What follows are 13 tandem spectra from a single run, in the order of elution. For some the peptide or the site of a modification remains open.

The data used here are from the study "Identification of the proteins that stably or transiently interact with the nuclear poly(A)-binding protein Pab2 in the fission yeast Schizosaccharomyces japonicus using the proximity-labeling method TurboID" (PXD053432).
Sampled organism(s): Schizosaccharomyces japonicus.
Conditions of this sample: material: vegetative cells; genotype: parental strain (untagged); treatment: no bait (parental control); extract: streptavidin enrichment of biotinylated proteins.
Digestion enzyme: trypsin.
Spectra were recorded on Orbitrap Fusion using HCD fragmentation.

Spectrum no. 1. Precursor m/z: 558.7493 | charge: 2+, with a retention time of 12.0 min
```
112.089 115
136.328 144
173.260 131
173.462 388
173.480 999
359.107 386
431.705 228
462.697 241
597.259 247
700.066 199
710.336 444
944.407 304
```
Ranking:
1. TASM(ox)LDSM(ox)TK 0.90
Theoretical neutral mass: 1115.4839 Da
Share of listed intensity explained: 26%
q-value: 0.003
Peaks accounted for:
| m/z | ion |
|---|---|
| 597.26 | y5+ |
| 710.34 | y6+ |
| 944.41 | y8+ |

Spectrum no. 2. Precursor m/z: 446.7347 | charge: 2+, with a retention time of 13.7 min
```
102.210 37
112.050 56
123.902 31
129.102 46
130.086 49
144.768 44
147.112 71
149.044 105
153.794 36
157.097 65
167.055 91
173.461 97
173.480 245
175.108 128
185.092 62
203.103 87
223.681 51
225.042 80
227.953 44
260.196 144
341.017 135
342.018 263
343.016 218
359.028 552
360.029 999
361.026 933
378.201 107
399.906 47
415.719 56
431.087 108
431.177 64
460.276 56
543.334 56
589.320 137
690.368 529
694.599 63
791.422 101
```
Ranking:
1. TTTEAELK 0.98
Theoretical neutral mass: 891.4549 Da
Share of listed intensity explained: 25%
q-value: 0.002
Peaks accounted for:
| m/z | ion |
|---|---|
| 147.11 | y1+ |
| 260.20 | y2+ |
| 460.28 | y4+ |
| 589.32 | y5+ |
| 690.37 | y6+ |
| 791.42 | y7+ |
| 203.10 | b2+ |
| 129.10 | y1-H2O+ |
| 130.09 | y1-NH3+ |
| 185.09 | b2-H2O+ |
| 175.11 | a2+ |
| 431.18 | int TEAE |

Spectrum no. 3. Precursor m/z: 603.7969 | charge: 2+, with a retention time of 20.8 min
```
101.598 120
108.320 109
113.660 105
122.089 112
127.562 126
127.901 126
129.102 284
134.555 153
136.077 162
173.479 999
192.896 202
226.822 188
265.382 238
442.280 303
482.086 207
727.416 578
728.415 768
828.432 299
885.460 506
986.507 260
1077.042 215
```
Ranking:
1. GYTGSNNAPLGR 0.90
Theoretical neutral mass: 1205.5789 Da
Share of listed intensity explained: 25%
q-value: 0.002
Peaks accounted for:
| m/z | ion |
|---|---|
| 442.28 | y4+ |
| 828.43 | y8+ |
| 885.46 | y9+ |
| 986.51 | y10+ |
| 136.08 | Y immonium |

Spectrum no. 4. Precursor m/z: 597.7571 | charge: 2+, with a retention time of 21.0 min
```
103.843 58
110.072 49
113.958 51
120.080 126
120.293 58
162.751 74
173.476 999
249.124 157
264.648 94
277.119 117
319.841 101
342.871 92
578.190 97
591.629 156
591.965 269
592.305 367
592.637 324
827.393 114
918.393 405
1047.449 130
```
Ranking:
1. FEDENFEHK 0.50
2. other 0.50
Peaks accounted for:
| m/z | ion |
|---|---|
| 918.39 | y7+ |
| 1047.45 | y8+ |
| 277.12 | b2+ |
| 249.12 | a2+ |
| 110.07 | H immonium |
| 120.08 | F immonium |

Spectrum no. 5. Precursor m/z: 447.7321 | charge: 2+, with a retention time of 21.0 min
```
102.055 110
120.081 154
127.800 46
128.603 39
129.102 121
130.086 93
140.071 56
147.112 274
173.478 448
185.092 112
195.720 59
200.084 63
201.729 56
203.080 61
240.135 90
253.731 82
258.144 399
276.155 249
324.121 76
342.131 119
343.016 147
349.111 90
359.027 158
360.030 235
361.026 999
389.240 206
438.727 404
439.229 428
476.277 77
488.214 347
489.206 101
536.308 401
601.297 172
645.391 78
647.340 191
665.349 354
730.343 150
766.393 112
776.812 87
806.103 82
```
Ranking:
1. QTEFIEK 0.99
Theoretical neutral mass: 893.4494 Da
Share of listed intensity explained: 57%
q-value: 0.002
Peaks accounted for:
| m/z | ion |
|---|---|
| 147.11 | y1+ |
| 276.16 | y2+ |
| 389.24 | y3+ |
| 536.31 | y4+ |
| 665.35 | y5+ |
| 766.39 | y6+ |
| 129.10 | y1-H2O+ |
| 130.09 | y1-NH3+ |
| 258.14 | y2-H2O+ |
| 647.34 | y5-H2O+ |
| 342.13 | b3-NH3+ |
| 488.21 | b4-H2O+ |
| 601.30 | b5-H2O+ |
| 730.34 | b6-H2O+ |
| 438.73 | parent-H2O++ |
| 102.06 | E immonium |
| 120.08 | F immonium |
| 439.23 | parent-H2O++ 13C |

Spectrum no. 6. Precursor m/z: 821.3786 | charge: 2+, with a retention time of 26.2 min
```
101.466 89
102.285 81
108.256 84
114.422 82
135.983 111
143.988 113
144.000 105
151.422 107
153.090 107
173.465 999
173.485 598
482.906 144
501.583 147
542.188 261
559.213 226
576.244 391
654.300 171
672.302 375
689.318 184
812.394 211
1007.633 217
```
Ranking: no peptide assigned

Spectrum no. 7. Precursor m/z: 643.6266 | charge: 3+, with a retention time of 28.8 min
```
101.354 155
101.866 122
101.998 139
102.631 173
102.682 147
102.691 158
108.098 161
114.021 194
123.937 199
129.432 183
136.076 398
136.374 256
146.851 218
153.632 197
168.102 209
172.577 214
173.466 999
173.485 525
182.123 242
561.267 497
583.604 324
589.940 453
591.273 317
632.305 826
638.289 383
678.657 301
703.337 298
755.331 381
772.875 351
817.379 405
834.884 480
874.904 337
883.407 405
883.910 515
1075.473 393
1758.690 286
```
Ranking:
1. YPLEDHVEENAAEEQR 0.99
Theoretical neutral mass: 1927.8548 Da
Share of listed intensity explained: 42%
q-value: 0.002
Peaks accounted for:
| m/z | ion |
|---|---|
| 561.27 | y4+ |
| 632.31 | y5+ |
| 703.34 | y6+ |
| 817.38 | y7+ |
| 1075.47 | y9+ |
| 834.88 | y14++ |
| 883.41 | y15++ |
| 755.33 | b6+ |
| 874.90 | y15-NH3++ |
| 136.08 | Y immonium |
| 883.91 | y15++ 13C |

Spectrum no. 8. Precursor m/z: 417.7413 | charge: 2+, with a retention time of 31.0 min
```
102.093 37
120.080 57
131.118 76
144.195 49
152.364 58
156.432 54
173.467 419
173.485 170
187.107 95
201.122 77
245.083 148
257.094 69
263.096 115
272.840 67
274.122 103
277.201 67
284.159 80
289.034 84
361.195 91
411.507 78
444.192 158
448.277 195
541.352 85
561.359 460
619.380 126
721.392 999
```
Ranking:
1. IC(cam)LSTLK 0.45
2. other 0.55
Peaks accounted for:
| m/z | ion |
|---|---|
| 448.28 | y4+ |
| 561.36 | y5+ |
| 721.39 | y6+ |
| 361.20 | y6++ |
| 274.12 | b2+ |
| 201.12 | int LS |

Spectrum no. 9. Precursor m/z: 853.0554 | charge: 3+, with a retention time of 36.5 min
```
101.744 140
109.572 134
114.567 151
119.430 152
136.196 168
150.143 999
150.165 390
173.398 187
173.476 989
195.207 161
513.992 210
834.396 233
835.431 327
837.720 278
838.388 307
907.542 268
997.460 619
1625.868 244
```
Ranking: no reliable match

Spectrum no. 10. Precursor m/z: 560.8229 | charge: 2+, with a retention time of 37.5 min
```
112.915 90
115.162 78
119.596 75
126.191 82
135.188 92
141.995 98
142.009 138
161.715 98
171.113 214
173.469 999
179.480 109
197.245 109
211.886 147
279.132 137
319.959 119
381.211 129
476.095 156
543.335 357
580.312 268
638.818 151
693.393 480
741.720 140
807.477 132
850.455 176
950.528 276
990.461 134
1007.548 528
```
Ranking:
1. LGGSILAQAYK 0.90
Theoretical neutral mass: 1119.6288 Da
Share of listed intensity explained: 34%
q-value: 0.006
Peaks accounted for:
| m/z | ion |
|---|---|
| 381.21 | y3+ |
| 580.31 | y5+ |
| 693.39 | y6+ |
| 950.53 | y9+ |
| 1007.55 | y10+ |
| 171.11 | b2+ |

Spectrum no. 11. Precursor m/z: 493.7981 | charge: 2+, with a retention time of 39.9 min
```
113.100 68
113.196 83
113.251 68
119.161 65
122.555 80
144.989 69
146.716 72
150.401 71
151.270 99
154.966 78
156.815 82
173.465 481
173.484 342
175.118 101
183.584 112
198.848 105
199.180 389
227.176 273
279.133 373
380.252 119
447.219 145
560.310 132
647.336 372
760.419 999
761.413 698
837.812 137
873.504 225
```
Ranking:
1. LLLSLGNEK 0.95
Theoretical neutral mass: 985.5808 Da
Share of listed intensity explained: 41%
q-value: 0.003
Peaks accounted for:
| m/z | ion |
|---|---|
| 447.22 | y4+ |
| 647.34 | y6+ |
| 760.42 | y7+ |
| 873.50 | y8+ |
| 227.18 | b2+ |
| 199.18 | a2+ |

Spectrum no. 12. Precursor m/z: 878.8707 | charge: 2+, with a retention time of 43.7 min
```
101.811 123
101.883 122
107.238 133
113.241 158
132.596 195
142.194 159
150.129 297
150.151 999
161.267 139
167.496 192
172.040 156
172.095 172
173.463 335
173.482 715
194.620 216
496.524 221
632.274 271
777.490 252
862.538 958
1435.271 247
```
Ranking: no reliable match

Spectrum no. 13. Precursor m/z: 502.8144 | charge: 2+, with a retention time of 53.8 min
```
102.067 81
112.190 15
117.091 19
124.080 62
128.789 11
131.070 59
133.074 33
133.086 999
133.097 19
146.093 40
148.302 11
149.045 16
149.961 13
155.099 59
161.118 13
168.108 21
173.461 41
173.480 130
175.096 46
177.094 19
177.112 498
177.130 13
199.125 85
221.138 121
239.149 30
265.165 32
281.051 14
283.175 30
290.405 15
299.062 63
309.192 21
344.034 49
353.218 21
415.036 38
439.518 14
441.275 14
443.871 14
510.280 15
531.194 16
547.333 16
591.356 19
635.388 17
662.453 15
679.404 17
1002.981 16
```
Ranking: none found